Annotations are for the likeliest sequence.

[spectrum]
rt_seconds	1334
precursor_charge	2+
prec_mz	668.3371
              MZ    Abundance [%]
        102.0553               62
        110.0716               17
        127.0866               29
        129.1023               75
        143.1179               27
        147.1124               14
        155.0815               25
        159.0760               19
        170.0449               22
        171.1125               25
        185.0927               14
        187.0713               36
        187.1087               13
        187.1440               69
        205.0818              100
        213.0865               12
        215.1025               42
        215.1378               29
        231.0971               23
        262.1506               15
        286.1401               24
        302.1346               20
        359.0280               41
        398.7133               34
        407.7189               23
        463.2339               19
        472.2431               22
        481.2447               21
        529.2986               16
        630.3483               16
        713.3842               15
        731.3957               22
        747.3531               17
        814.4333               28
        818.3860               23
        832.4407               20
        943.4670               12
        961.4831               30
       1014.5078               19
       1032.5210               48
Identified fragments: y2 (205.08), a2 (187.14), imm. E (102.06), b10 (1032.52), internal VD (215.10), y2-H2O (187.07), b9 (961.48), b2 (215.14), b8-H2O (814.43), internal AV-CO (143.12), internal AV (171.11), y3-H2O (286.14), b8-H2O++ (407.72), internal ET (231.10), b9-H2O++ (472.24), b7 (731.40), b9++ (481.24), internal TEA (302.13), b8 (832.44), b10-H2O (1014.51), b5 (529.30), b6 (630.35), b7-H2O (713.38), internal VD-CO (187.11), b9-H2O (943.47), internal ET-H2O (213.09)
Proposed sequence: TLKGETTTEAVDA
Probability correct: 99%
Mods: none; Elemental formula: C55H94N14O24; Theoretical neutral mass: 1334.6565 Da; Neutral mass: 1334.660 Da; Order not fixed by the main ion series: T1-L2, K3-E5, D12-A13

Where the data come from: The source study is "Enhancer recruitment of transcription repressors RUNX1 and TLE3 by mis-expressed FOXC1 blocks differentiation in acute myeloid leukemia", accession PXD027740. The sample material stems from Homo sapiens. The sample: strain: Fujioka; material: cultured cells, crosslinked nuclear lysate; clinical group: acute myeloid leukemia; treatment: IgG isotype control pull-down; extract: RIME immunoprecipitate. Proteolytic enzyme: trypsin. Acquired on Q Exactive with HCD.